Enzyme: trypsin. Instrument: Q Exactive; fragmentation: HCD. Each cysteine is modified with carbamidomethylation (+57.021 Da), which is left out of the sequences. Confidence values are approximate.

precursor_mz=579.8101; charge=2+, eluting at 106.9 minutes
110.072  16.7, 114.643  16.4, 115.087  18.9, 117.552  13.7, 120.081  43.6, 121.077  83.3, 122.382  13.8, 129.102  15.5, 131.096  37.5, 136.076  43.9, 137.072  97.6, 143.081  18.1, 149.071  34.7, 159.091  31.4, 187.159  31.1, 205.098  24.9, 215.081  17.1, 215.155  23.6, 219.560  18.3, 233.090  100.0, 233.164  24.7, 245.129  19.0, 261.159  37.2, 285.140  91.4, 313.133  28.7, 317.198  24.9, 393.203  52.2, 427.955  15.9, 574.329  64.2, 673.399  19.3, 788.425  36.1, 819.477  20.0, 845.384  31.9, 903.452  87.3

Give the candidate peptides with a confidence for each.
{"AAIDDVSAQLR": "99%"}

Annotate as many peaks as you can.
y5+ (574.329); y6+ (673.399); y7+ (788.425); y8+ (903.452); b2+ (143.081); a2+ (115.087)

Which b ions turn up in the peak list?
b2.

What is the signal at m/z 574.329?
The peak at m/z 574.329 belongs to y5+, i.e. the last 5 residues (SAQLR), charge 1+.

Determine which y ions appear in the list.
y5, y6, y7 and y8.

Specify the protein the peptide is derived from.
Uncharacterized protein (LOC112275094, A9TGI6), residues 136 to 146.